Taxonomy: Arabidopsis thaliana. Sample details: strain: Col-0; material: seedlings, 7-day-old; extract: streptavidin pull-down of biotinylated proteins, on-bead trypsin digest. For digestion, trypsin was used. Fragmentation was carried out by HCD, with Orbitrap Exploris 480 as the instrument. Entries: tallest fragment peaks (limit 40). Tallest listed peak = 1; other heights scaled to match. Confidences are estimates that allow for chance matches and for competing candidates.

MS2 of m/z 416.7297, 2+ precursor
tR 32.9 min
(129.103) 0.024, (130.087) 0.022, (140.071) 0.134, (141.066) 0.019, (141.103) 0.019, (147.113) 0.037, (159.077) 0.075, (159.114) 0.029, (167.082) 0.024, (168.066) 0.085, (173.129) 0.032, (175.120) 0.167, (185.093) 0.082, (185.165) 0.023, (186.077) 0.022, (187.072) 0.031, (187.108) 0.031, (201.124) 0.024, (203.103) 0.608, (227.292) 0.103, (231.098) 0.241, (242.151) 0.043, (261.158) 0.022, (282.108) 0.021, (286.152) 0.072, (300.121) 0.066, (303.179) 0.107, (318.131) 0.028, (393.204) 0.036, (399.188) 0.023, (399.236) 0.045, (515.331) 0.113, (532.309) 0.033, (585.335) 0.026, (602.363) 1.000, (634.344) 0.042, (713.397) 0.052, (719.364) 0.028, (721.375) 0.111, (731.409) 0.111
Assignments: 159.114 -> internal-SV-CO | 175.120 -> y1 | 187.108 -> internal-SV | 203.103 -> a2 | 231.098 -> b2 | 242.151 -> internal-LQ | 286.152 -> y2-NH3 | 300.121 -> b3-H2O | 303.179 -> y2 | 318.131 -> b3 | 399.188 -> b4-H2O | 399.236 -> y3-NH3 | 515.331 -> y4 | 585.335 -> y5-NH3 | 602.363 -> y5 | 713.397 -> y6-H2O | 731.409 -> y6
Match: TESVLQR
Match probability: 0.99
Chemical formula: C34H61N11O13 | Calculated monoisotopic mass: 831.4450 Da | Precursor mass error: -0.2 ppm | Intensity explained: 72% | Cleavages seen: 5 of 6 | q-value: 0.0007 | Neutral mass: 831.445 Da